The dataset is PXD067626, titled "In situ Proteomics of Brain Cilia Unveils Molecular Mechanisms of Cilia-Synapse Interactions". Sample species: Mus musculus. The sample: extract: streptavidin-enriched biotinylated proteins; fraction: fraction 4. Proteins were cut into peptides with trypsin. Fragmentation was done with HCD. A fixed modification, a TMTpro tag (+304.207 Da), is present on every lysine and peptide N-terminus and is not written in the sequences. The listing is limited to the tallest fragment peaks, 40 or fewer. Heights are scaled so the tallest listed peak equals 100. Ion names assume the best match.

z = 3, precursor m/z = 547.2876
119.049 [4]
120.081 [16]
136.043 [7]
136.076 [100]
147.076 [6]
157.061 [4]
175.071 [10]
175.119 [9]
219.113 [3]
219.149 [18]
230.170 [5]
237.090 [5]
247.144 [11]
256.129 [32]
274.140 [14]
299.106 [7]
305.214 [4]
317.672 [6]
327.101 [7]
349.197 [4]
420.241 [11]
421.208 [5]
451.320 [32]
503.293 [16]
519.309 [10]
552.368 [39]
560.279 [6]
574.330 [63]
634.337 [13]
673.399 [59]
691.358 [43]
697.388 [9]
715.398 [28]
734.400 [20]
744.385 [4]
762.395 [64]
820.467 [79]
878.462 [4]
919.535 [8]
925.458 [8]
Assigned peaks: y1 (451.320); y2 (552.368); y3 (715.398); y4 (878.462); b1 (420.241); b2 (519.309); b3 (634.337); b4 (691.358); b5 (762.395); b6 (925.458); y3-18 (697.388); y3-18^2+ (349.197); b5-18 (744.385); a5 (734.400); YM(diox)-28 internal (299.106); YM(diox) internal (327.101); immonium Y (136.076); cleaved tag (305.214)
Top candidate: DVDGAYM(diox)TK
Probability correct: 90%
Modifications: dioxidation on M7; Molecular formula: C58[13C]14H116N12[15N]4O24S; Monoisotopic mass: 1638.8420 Da; Bonds covered: 8 of 8; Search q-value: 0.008; Source protein: Keratin, type II cytoskeletal 1 (KRT1, P04264); Position in protein: 290-298; Organism: Homo sapiens; Observed mass: 1638.841 Da